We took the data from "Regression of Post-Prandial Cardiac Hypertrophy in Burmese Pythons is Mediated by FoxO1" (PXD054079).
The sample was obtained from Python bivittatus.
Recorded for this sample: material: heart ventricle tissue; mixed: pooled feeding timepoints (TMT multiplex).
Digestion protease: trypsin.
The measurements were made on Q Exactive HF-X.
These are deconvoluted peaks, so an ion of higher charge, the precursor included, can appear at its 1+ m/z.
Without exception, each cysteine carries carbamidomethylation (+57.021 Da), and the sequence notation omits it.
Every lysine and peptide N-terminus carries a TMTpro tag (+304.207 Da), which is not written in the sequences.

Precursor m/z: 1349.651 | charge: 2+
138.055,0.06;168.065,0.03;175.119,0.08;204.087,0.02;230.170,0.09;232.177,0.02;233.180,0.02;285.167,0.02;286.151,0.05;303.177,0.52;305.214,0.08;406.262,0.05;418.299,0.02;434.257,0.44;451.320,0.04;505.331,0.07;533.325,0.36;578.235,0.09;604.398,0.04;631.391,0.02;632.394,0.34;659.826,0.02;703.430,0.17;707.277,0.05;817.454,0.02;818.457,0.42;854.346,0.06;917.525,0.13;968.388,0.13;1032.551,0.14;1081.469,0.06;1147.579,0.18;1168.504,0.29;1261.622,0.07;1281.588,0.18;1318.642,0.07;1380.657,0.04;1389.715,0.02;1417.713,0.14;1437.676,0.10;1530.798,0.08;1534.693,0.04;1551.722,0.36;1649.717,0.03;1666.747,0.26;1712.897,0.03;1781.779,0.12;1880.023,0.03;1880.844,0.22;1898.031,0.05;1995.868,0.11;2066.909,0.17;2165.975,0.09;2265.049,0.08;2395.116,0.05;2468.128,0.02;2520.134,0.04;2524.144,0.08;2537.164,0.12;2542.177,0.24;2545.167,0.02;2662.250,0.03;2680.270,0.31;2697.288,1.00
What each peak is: 175.119 y1 | 285.167 y2-H2O | 286.151 y2-NH3 | 303.177 y2 | 305.214 intact tag | 406.262 a1 | 434.257 b1 | 505.331 a2 | 533.325 b2 | 578.235 y4 | 604.398 a3 | 632.394 b3 | 703.430 b4 | 707.277 y5 | 818.457 b5 | 854.346 y6 | 917.525 b6 | 968.388 y7 | 1032.551 b7 | 1081.469 y8 | 1147.579 b8 | 1168.504 y9 | 1261.622 b9 | 1281.588 y10 | 1318.642 b10 | 1380.657 y11 | 1389.715 a11 | 1417.713 b11 | 1437.676 y12 | 1530.798 b12 | 1534.693 y13-NH3 | 1551.722 y13 | 1649.717 y14-NH3 | 1666.747 y14 | 1712.897 b14-H2O | 1781.779 y15 | 1880.844 y16 | 1995.868 y17 | 2066.909 y18 | 2165.975 y19 | 2265.049 y20
Interpretation: EVVADVDDNGVISLNFECDQR
Certainty: 0.99
Lower-ranked matches: nothing close
Modifications: only the fixed ones | Formula: C107[13C]7H181N29[15N]2O42S | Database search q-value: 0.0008 | From protein: Myomesin-1-like (LOC103061972, A0A9F2QWU4) | Taxon: Python bivittatus | Neutral mass: 2697.287 Da | Order not shown by the fragments: C18-D19